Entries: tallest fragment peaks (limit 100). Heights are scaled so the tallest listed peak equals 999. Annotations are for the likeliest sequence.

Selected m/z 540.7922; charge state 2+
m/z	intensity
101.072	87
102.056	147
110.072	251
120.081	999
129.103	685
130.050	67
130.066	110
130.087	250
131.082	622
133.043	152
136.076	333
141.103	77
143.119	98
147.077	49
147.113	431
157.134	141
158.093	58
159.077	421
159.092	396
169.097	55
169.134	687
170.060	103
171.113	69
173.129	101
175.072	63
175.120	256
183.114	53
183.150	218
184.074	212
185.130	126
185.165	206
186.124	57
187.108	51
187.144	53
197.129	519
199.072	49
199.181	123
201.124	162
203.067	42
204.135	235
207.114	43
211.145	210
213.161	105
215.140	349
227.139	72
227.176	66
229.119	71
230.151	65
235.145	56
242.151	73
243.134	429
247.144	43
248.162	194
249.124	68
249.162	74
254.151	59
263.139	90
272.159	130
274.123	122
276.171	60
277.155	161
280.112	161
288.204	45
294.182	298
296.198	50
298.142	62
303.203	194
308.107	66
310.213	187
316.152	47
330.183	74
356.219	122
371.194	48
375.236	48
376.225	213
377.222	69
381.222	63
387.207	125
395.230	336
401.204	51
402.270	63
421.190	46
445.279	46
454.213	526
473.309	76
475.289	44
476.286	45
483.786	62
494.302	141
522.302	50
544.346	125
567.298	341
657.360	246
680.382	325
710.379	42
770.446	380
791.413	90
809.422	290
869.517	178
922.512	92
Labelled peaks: y1 +K at 147.113, y2 +F at 294.182, y3 +C[+57.0215] at 454.213, y4 +L at 567.298, y5 +I at 680.382, y6 +E at 809.422, y7 +L at 922.512, b2 +SA at 159.077, b3 +L at 272.159, b4 +E at 401.204, y1-18 at 129.103, y1-17 at 130.087, y2-18 at 276.171, y2-17 at 277.155, y6-18 at 791.413, b3-18 at 254.151, a2 at 131.082, internal LEI at 356.219, internal ILC[+57.0215] at 387.207, internal LC[+57.0215]F at 421.190, Imm-E at 102.056, Imm-F at 120.081, Imm-C(cam) at 133.043
Rank 1: SALEILC[+57.0215]FK (99%)
Calculated mass: 1079.5685 Da; Cleavages seen: 7 of 8; Protein match: Mitochondrial translation optimization protein (NCU00136, Q7RWV7); Location: 547-555; Protein's organism: Neurospora crassa; Neutral mass: 1079.570 Da; Stretches of unproven order: S1-A2

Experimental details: Species sampled: Neurospora crassa. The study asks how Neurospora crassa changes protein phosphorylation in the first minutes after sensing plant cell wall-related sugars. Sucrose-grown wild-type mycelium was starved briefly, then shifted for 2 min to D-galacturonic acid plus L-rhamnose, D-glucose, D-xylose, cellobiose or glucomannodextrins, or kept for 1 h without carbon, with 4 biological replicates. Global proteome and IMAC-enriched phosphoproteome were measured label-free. Conditions of this sample: strain: FGSC 2489; genotype: wild type; medium: Vogel's salts, pre-grown on 2% sucrose; treatment: D-xylose; dose: 2 mM; time: 2 minute. Protein digestion was performed with trypsin. Spectra from Q Exactive.